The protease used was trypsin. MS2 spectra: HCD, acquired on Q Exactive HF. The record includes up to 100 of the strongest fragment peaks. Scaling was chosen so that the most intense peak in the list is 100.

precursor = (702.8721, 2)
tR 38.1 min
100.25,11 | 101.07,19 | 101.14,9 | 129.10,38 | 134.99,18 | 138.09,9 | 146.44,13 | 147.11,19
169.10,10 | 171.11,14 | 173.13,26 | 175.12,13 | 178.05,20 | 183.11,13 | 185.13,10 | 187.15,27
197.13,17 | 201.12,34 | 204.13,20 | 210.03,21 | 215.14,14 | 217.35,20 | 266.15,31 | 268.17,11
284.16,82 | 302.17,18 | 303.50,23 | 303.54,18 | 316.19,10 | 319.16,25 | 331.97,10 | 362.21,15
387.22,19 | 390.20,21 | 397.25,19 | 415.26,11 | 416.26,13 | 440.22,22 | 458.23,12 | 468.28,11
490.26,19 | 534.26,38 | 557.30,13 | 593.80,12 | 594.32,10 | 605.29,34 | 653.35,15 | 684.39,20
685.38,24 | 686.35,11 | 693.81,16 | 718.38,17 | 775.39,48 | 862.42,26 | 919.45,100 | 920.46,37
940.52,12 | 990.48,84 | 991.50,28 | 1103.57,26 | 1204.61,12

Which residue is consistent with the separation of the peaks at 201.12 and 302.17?
A residue mass of 101.05, that of threonine (T), matches the observed gap of 101.05.

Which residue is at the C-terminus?
The residue is lysine (K).

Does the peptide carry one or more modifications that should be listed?
None to report.

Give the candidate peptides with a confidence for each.
VTTLAGSGLAGSADGK
P(correct): 99%

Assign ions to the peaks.
m/z 147.11: y1 +K
m/z 204.13: y2 +G
m/z 319.16: y3 +D
m/z 390.20: y4 +A
m/z 534.26: y6 +GS
m/z 605.29: y7 +A
m/z 718.38: y8 +L
m/z 775.39: y9 +G
m/z 862.42: y10 +S
m/z 919.45: y11 +G
m/z 990.48: y12 +A
m/z 1103.57: y13 +L
m/z 1204.61: y14 +T
m/z 653.35: y15++ +T
m/z 201.12: b2 +VT
m/z 302.17: b3 +T
m/z 415.26: b4 +L
m/z 129.10: y1-H2O
m/z 593.80: y14-H2O++
m/z 183.11: b2-H2O
m/z 284.16: b3-H2O
m/z 397.25: b4-H2O
m/z 468.28: b5-H2O
m/z 173.13: a2
m/z 171.11: internal GL
m/z 185.13: internal LA
m/z 187.15: internal TL-CO
m/z 197.13: internal TL-H2O
m/z 215.14: internal TL
m/z 387.22: internal TTLA